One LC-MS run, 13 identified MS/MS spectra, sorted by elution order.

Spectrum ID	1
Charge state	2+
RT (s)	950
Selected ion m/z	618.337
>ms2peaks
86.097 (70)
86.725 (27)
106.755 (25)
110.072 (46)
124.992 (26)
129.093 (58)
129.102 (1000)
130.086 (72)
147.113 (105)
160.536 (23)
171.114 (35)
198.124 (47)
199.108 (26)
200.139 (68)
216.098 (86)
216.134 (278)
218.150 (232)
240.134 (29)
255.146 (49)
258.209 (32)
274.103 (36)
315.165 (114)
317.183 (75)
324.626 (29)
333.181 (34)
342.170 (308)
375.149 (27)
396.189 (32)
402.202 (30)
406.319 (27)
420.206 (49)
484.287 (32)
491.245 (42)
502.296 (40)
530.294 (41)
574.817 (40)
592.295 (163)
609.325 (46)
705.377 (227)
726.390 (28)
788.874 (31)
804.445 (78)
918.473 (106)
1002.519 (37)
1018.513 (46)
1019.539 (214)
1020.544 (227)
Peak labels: 147.113 y1 +K, 218.150 y2 +A, 333.181 y3 +D, 420.206 y4 +S, 491.245 y5 +A, 592.295 y6 +T, 705.377 y7 +L, 804.445 y8 +V, 1019.539 y10 +TN, 216.134 b2 +SK, 317.183 b3 +T, 530.294 b5 +NV, 129.102 y1-H2O, 130.086 y1-NH3, 200.139 y2-H2O, 315.165 y3-H2O, 402.202 y4-H2O, 1002.519 y10-NH3, 198.124 b2-H2O, 199.108 b2-NH3, 502.296 a5, 609.325 precursor-NH3 2+, 216.098 int TN, 274.103 int ASD, 375.149 int TASD, 86.097 L/I immonium, 1020.544 y10 M+1
Candidate: SKTNVLTASDAK isolated at M+1
Probability correct: 0.99
Calculated mass: 1233.6565 Da | Bond coverage: 10 of 11 | Residues the ladder does not order: S1-K2

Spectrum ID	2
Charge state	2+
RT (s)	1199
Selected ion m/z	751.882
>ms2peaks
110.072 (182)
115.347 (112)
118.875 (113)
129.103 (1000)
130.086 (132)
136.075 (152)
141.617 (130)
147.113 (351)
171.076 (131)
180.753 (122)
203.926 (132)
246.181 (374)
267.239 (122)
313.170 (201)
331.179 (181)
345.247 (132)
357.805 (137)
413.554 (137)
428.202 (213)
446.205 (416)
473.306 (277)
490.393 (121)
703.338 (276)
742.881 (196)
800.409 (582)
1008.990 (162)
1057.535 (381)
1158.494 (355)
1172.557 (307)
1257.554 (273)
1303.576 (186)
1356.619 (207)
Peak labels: 147.113 y1 +K, 246.181 y2 +V, 345.247 y3 +V, 473.306 y5 +GA, 1057.535 y11, 1172.557 y12 +N[+0.9840], 331.179 b3 +KAM, 446.205 b4 +N[+0.9840], 703.338 b7 +GSL, 800.409 b8 +P, 1158.494 b12, 1257.554 b13 +V, 1356.619 b14 +V, 129.103 y1-H2O, 130.086 y1-NH3, 313.170 b3-H2O, 428.202 b4-H2O, 742.881 precursor-H2O 2+
Candidate: KAMN[+0.9840]GSLPDDGAVVK
Probability correct: 0.99
Calculated mass: 1501.7446 Da | Bond coverage: 8 of 14 | Residues the ladder does not order: K1-M3, G5-L7, G11-A12

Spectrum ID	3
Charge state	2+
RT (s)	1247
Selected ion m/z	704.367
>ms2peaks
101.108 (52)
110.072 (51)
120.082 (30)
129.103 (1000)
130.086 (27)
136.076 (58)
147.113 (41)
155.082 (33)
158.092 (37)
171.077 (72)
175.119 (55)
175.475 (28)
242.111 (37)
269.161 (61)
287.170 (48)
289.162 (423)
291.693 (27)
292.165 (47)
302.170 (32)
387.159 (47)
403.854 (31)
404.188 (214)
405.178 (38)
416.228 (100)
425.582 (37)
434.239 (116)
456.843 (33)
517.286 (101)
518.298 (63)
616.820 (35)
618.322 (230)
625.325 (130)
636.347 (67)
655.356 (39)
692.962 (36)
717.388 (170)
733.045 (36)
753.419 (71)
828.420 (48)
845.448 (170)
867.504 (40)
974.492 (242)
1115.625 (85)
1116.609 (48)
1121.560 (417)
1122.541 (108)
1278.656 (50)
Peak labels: 175.119 y1 +R, 289.162 y3 +GG, 404.188 y4 +N[+0.9840], 618.322 y6 +TI, 717.388 y7 +V, 845.448 y8 +Q, 974.492 y9 +E, 1121.560 y10 +F, 625.325 y11 2+ +K, 287.170 b3 +GTK, 434.239 b4 +F, 158.092 y1-NH3, 387.159 y4-NH3, 828.420 y8-NH3, 616.820 y11-NH3 2+, 269.161 b3-H2O, 416.228 b4-H2O, 405.178 int FEQ, 101.108 K immonium, 120.082 F immonium
Candidate: GTKFEQVTIN[+0.9840]GGR
Probability correct: 0.99
Calculated mass: 1406.7154 Da | Bond coverage: 9 of 12 | Residues the ladder does not order: G1-T2, T8-I9

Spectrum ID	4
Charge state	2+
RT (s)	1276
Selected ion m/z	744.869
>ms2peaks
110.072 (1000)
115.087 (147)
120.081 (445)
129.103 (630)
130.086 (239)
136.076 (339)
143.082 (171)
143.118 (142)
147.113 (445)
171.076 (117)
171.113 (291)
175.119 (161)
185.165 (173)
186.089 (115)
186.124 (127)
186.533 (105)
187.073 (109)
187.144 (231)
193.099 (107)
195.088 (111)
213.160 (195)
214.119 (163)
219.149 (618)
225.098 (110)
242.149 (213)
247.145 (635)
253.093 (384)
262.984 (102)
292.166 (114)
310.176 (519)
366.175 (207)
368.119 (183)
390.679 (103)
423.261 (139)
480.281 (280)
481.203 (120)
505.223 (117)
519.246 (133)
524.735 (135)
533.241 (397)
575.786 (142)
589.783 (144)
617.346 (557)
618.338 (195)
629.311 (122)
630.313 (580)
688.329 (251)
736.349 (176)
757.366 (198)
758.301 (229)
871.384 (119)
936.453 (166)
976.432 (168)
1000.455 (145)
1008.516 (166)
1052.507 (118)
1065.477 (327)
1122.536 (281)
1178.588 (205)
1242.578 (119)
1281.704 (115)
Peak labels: 147.113 y1 +K, 310.176 y2 +Y, 423.261 y3 +L, 480.281 y4 +G, 617.346 y5 +H, 630.313 y10 2+, 366.175 b3 +IDH, 481.203 b4 +D, 758.301 b6 +NY, 871.384 b7 +I, 1065.477 b9 +HG, 533.241 b9 2+, 589.783 b10 2+ +L, 129.103 y1-H2O, 130.086 y1-NH3, 292.166 y2-H2O, 1242.578 y10-NH3, 524.735 b9-NH3 2+, 143.118 int GL-CO, 171.113 int GL, 195.088 int HG, 225.098 int DH-CO, 253.093 int DH, 368.119 int DHD, 110.072 H immonium, 136.076 Y immonium
Candidate: IDHDNYIHGLYK isolated at M+1
Probability correct: 0.99
Calculated mass: 1486.7205 Da | Bond coverage: 9 of 11 | Residues the ladder does not order: I1-D2, N5-Y6

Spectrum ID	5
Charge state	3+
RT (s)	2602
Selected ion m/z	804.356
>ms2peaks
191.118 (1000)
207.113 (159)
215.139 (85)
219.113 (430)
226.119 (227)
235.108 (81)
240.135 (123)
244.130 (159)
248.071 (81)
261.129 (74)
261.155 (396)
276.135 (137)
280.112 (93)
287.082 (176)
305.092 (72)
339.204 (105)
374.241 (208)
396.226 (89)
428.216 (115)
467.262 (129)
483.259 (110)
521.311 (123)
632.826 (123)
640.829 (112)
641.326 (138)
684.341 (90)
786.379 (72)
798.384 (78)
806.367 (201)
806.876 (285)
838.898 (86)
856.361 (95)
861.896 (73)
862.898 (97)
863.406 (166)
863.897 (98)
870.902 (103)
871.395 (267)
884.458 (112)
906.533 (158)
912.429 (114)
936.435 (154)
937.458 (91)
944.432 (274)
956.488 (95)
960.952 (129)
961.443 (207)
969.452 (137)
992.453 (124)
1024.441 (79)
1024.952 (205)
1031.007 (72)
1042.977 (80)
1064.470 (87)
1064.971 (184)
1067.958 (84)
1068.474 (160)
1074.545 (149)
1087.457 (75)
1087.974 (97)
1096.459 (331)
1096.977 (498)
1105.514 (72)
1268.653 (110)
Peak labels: 261.155 y2 +NK, 374.241 y3 +L, 521.311 y4 +F, 640.829 y11 2+, 806.367 y14 2+ +SED, 870.902 y15 2+ +E, 944.432 y16 2+ +F, 1024.441 y17 2+ +C[+57.0215], 1067.958 y18 2+ +S, 1096.459 y19 2+ +G, 219.113 b2 +AF, 276.135 b3 +G, 244.130 y2-NH3, 838.898 y15-CH4SO 2+, 861.896 y15-H2O 2+, 912.429 y16-CH4SO 2+, 992.453 y17-CH4SO 2+, 1064.470 y19-CH4SO 2+, 1087.457 y19-H2O 2+, 1087.974 y19-NH3 2+, 191.118 a2, 287.082 int GSC[+57.0215]-H2O, 305.092 int GSC[+57.0215], 641.326 y11 2+ M+1, 806.876 y14 2+ M+1, 1024.952 y17 2+ M+1, 1064.971 y19-CH4SO 2+ M+1
Candidate: AFGSC[+57.0215]FESEDQRAGM[+15.9949]EAFLNK isolated at M+1
Probability correct: 0.99
Calculated mass: 2409.0365 Da | Bond coverage: 10 of 20 | Residues the ladder does not order: A1-F2, S8-D10, Q11-A17, N20-K21

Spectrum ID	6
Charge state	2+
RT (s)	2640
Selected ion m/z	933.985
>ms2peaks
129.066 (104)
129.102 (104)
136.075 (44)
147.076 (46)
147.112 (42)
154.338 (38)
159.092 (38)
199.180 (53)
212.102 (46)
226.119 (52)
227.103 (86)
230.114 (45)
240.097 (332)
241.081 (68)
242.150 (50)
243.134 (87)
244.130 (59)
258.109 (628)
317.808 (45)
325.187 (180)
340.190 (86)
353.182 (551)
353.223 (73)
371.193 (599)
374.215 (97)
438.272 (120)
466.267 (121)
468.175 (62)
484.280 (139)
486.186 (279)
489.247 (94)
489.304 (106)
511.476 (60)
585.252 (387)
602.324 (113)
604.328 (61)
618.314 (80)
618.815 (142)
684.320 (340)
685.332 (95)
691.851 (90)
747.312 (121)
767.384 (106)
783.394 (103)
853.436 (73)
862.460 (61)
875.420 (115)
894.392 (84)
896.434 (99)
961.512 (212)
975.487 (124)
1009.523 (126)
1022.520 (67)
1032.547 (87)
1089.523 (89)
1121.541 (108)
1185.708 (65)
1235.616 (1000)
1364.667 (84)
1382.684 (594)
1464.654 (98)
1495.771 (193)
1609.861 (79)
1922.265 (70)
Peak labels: 147.112 y1 +K, 489.304 y4 +KVD, 604.328 y5 +D, 767.384 y6 +Y, 896.434 y7 +E, 1009.523 y8 +I, 1235.616 y10 +PE, 618.314 y10 2+, 1382.684 y11 +F, 691.851 y11 2+, 1495.771 y12 +I, 258.109 b2 +EQ, 371.193 b3 +L, 484.280 b4 +I, 129.102 y1-H2O, 244.130 y2-H2O, 1121.541 y9-NH3, 1364.667 y11-H2O, 240.097 b2-H2O, 241.081 b2-NH3, 353.182 b3-H2O, 466.267 b4-H2O, 230.114 a2, 227.103 int PE, 242.150 int QL, 243.134 int EI, 340.190 int PEI, 136.075 Y immonium, 618.815 y10 2+ M+1
Candidate: EQLIFPEIEYDKVDK isolated at M+1
Probability correct: 0.99
Calculated mass: 1864.9458 Da | Bond coverage: 10 of 14 | Residues the ladder does not order: E1-Q2, P6-E7, K12-D14

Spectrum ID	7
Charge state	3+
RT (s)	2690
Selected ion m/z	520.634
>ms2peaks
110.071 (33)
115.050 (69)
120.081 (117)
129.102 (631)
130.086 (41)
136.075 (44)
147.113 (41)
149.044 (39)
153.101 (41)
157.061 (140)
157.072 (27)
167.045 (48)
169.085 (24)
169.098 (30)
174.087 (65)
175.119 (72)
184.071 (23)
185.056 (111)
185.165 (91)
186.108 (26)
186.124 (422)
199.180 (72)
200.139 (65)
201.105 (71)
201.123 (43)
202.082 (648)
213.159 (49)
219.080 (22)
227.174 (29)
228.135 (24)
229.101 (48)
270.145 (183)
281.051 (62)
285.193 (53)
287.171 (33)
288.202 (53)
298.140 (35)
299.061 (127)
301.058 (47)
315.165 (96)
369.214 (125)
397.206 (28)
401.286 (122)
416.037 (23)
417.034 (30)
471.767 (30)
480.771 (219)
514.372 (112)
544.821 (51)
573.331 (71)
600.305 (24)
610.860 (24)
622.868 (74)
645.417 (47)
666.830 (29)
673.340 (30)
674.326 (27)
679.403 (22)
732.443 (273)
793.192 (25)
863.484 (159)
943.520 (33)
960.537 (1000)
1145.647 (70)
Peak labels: 175.119 y1 +R, 288.202 y2 +L, 401.286 y3 +L, 514.372 y4 +L, 645.417 y5 +M, 732.443 y6 +S, 863.484 y7 +M, 960.537 y8 +P, 480.771 y8 2+, 544.821 y9 2+ +K, 1145.647 y10 +G, 573.331 y10 2+, 622.868 y11 2+ +V, 679.403 y12 2+ +I, 202.082 b2 +SN, 315.165 b3 +I, 943.520 y8-NH3, 471.767 y8-H2O 2+, 184.071 b2-H2O, 185.056 b2-NH3, 298.140 b3-NH3, 397.206 b4-NH3, 174.087 a2, 287.171 a3, 185.165 int IV-CO, 186.124 int GK, 199.180 int LL-CO, 200.139 int NI-CO, 201.105 int PM-CO, 213.159 int IV, 219.080 int MS, 227.174 int LL, 228.135 int NI, 229.101 int PM, 285.193 int VGK, 673.340 int PMSMLL
Candidate: SNIVGKPMSMLLLR isolated at M+1
Probability correct: 0.99
Calculated mass: 1557.8735 Da | Bond coverage: 12 of 13 | Residues the ladder does not order: S1-N2

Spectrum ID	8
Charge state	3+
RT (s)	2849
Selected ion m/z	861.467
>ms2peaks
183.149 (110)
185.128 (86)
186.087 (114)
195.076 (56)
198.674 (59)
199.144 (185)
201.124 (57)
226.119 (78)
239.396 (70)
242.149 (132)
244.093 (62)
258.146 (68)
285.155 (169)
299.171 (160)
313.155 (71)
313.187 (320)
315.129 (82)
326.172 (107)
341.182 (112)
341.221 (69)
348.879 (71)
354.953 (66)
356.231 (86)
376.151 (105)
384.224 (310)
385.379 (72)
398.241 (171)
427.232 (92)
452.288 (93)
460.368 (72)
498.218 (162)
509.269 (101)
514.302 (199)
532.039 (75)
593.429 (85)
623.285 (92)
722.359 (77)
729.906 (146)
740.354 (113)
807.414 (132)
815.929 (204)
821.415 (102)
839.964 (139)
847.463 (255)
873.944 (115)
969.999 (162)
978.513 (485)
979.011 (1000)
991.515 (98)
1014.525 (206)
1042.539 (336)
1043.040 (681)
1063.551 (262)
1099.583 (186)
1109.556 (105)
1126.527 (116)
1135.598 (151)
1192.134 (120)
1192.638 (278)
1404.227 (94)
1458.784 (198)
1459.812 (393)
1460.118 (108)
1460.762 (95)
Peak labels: 514.302 y4, 847.463 y7 +GYL, 1063.551 y9 +TD, 1458.784 y13, 729.906 y13 2+, 815.929 y15 2+ +GN[+0.9840], 978.513 y18 2+ +PID, 1042.539 y20 2+ +GA, 199.144 b2 +VV, 313.187 b3 +N, 384.224 b4 +A, 807.414 y15-NH3 2+, 969.999 y18-NH3 2+, 356.231 a4, 226.119 int GAP, 242.149 int ALG, 285.155 int VNA, 299.171 int NAL, 326.172 int PID, 398.241 int VNAL, 498.218 int PIDGN[+0.9840], 979.011 y18 2+ M+1, 1043.040 y20 2+ M+1
Candidate: VVNALGAPIDGN[+0.9840]GPIKTDGYLPIER isolated at M+2
Probability correct: 0.85
Calculated mass: 2579.3595 Da | Bond coverage: 10 of 24 | Residues the ladder does not order: G6-A7, P8-D10, G11-N12, G13-K16, T17-D18, G19-L21, P22-R25

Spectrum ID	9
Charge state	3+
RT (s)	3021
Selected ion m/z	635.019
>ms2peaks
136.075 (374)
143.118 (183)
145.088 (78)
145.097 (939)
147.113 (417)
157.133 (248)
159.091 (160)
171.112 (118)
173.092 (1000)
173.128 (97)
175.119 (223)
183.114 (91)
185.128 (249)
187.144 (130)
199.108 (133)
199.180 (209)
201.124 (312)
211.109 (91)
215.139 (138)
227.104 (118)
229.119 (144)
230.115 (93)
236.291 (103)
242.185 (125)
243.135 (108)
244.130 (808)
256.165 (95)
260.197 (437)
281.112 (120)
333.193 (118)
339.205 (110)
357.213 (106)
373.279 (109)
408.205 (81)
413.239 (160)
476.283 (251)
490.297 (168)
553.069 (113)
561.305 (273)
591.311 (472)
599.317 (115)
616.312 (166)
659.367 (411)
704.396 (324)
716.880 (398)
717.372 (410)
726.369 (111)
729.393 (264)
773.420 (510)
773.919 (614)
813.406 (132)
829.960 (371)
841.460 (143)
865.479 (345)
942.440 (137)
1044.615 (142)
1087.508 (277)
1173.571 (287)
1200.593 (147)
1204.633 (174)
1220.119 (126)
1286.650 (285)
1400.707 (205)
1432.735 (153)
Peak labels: 147.113 y1 +K, 260.197 y2 +L, 373.279 y3 +L, 187.144 y3 2+, 1044.615 y9, 1204.633 y10 +C[+57.0215], 659.367 y11 2+ +I, 1432.735 y12 +D, 716.880 y12 2+, 773.420 y13 2+ +I, 829.960 y14 2+ +L, 865.479 y15 2+ +A, 173.092 b2 +TA, 244.130 b3 +A, 357.213 b4 +L, 242.185 y2-H2O, 339.205 b4-H2O, 599.317 b11-NH3 2+, 813.406 b15-NH3 2+, 145.097 a2, 157.133 int AL-CO, 173.128 int LS-CO, 183.114 int LS-H2O, 185.128 int AL, 201.124 int LS, 229.119 int ID, 256.165 int AAL, 413.239 int ALID, 773.919 y13 2+ M+1
Candidate: TAALIDIC[+57.0215]LSRDEALLK isolated at M+1
Probability correct: 0.99
Calculated mass: 1901.0292 Da | Bond coverage: 10 of 16 | Residues the ladder does not order: T1-A2, L9-A14

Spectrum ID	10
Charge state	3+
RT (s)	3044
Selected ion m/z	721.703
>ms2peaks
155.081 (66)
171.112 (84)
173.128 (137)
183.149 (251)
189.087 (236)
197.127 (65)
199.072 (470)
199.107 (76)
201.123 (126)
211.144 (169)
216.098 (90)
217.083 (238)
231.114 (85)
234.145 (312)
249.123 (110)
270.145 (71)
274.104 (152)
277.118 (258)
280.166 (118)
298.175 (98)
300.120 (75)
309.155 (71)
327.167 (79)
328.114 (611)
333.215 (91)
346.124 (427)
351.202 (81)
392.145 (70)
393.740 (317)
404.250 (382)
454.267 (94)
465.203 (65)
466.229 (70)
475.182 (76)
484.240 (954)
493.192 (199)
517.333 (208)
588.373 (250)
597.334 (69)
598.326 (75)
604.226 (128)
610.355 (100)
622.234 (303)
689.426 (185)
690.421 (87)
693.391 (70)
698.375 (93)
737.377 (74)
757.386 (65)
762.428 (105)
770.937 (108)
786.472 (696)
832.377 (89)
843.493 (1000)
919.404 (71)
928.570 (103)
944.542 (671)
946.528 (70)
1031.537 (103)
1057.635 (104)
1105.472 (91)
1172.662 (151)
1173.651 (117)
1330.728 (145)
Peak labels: 234.145 y2 +SK, 333.215 y3 +V, 404.250 y4 +A, 517.333 y5 +I, 588.373 y6 +A, 689.426 y7 +T, 786.472 y8 +P, 393.740 y8 2+, 843.493 y9 +G, 944.542 y10 +T, 1057.635 y11 +L, 1172.662 y12 +D, 1330.728 y14 +SA, 770.937 y16 2+ +PL, 217.083 b2 +DT, 346.124 b3 +E, 493.192 b4 +F, 622.234 b5 +E, 832.377 b7 +PL, 919.404 b8 +S, 1105.472 b10 +AD, 762.428 y16-NH3 2+, 199.072 b2-H2O, 328.114 b3-H2O, 475.182 b4-H2O, 604.226 b5-H2O, 189.087 a2, 155.081 int GP, 171.112 int AV, 173.128 int LS-CO, 183.149 int PL-CO, 199.107 int PT, 201.123 int LS, 211.144 int PL, 249.123 int EF-CO, 270.145 int PTA, 274.104 int SAD, 277.118 int EF, 280.166 int PLS-H2O, 298.175 int PLS, 327.167 int GPTA, 454.267 int PTAIA, 484.240 int PLSAD
Candidate: DTEFEPLSADLTGPTAIAVSK isolated at M+1
Probability correct: 0.99
Calculated mass: 2161.0790 Da | Bond coverage: 17 of 20 | Residues the ladder does not order: D1-T2, P6-L7, S20-K21

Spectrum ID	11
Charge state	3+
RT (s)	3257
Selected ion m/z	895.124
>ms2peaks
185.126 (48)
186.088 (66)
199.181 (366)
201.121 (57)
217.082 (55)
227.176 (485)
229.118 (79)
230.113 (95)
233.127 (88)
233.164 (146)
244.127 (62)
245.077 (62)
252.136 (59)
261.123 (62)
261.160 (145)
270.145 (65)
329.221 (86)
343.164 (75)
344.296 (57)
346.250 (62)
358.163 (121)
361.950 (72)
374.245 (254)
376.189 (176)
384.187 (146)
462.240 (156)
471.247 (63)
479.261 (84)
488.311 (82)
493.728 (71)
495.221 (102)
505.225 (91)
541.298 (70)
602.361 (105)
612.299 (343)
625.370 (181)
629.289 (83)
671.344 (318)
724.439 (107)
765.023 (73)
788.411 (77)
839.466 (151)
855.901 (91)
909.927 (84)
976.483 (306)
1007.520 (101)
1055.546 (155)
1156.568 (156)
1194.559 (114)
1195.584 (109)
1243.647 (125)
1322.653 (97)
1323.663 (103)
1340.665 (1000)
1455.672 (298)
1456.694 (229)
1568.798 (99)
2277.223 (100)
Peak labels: 488.311 y4, 625.370 y5 +H, 724.439 y6 +V, 839.466 y7 +D, 1055.546 y9 +SE, 1156.568 y10 +T, 1340.665 y12 +PS, 1455.672 y13 +D, 1568.798 y14 +L, 976.483 y18 2+, 227.176 b2 +LL, 374.245 b3 +F, 602.361 b5 +LD, 1322.653 y12-H2O, 1323.663 y12-NH3, 199.181 a2, 346.250 a3, 186.088 int AN, 217.082 int SE, 229.118 int LD, 233.164 int LF-CO, 245.077 int DE, 252.136 int PTA-H2O, 261.160 int LF, 270.145 int PTA, 343.164 int NLD, 358.163 int LDE, 376.189 int FLD, 384.187 int PTAN, 479.261 int HDII, 612.299 int PTANLD
Candidate: LLFLDEPTANLDPSTSEDVHDIIK isolated at M+1
Probability correct: 0.99
Calculated mass: 2681.3436 Da | Bond coverage: 13 of 23 | Residues the ladder does not order: L4-D5, P7-N10, P13-S14, S16-E17, D21-K24

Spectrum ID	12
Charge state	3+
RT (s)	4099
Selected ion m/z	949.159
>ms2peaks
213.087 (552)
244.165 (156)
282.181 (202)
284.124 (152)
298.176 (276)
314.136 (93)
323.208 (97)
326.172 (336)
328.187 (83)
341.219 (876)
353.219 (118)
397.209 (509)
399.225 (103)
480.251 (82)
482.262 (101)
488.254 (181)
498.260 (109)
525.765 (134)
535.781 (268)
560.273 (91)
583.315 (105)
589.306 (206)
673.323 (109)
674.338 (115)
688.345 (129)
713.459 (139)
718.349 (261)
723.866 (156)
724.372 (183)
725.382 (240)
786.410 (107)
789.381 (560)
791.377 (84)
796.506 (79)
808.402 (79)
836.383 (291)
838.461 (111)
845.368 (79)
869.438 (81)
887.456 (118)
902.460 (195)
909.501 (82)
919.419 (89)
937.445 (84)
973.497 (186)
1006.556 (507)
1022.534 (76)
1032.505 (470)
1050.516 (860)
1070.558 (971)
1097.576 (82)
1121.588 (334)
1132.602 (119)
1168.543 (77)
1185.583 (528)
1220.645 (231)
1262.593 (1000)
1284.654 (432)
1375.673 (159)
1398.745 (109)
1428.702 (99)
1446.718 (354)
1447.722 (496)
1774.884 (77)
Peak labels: 244.165 y2 +PK, 341.219 y3 +P, 488.254 y4 +M[+15.9949], 589.306 y5 +T, 718.349 y6 +E, 789.381 y7 +A, 902.460 y8 +L, 973.497 y9 +A, 1070.558 y10 +P, 535.781 y10 2+, 1185.583 y11 +D, 1284.654 y12 +V, 560.273 b5, 836.383 b7 +FE, 1050.516 b9 +IT, 1262.593 b11 +PD, 1375.673 b12 +I, 1446.718 b13 +A, 323.208 y3-H2O, 725.382 y7-CH4SO, 909.501 y9-CH4SO, 1006.556 y10-CH4SO, 1121.588 y11-CH4SO, 1220.645 y12-CH4SO, 1032.505 b9-H2O, 1428.702 b13-H2O, 213.087 int PD, 282.181 int PLA, 284.124 int DPA, 314.136 int TPD, 326.172 int PDI, 328.187 int IVD, 353.219 int PALA, 397.209 int PLAD, 399.225 int AIVD, 482.262 int PALAE, 673.323 int PLADFE, 1447.722 b13 M+1
Candidate: YPLADFEITPDIAIVDPALAETM[+15.9949]PPK isolated at M+2
Probability correct: 0.98
Calculated mass: 2842.4351 Da | Bond coverage: 17 of 25 | Residues the ladder does not order: Y1-D5, F6-E7, I8-T9, P10-D11, P25-K26

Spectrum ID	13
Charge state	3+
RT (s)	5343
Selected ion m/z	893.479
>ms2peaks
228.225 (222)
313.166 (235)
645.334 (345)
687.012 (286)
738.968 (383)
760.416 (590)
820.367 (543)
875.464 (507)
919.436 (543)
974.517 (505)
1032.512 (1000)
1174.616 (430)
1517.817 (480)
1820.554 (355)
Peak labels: 760.416 y8, 875.464 y9 +D, 974.517 y10 +V, 1174.616 y12 +SI, 1517.817 y15 +EIT, 820.367 b7, 919.436 b8 +V, 1032.512 b9 +I, 645.334 b11 2+ +KE
Candidate: SGRQFEDVIKEITSIVDGAISGEVK isolated at M+1
Probability correct: 0.90
Calculated mass: 2676.3970 Da | Bond coverage: 9 of 24 | Residues the ladder does not order: S1-D7, I12-T13, S14-I15, G18-K25

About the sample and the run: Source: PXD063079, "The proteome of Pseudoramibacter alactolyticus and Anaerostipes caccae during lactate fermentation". Species in the dataset: Anaerostipes caccae and Pseudoramibacter alactolyticus. Conditions of this sample: material: cells; time: mid-exponential phase. Proteolysis was carried out with trypsin. The instrument in this experiment was Q Exactive; ions were fragmented by HCD.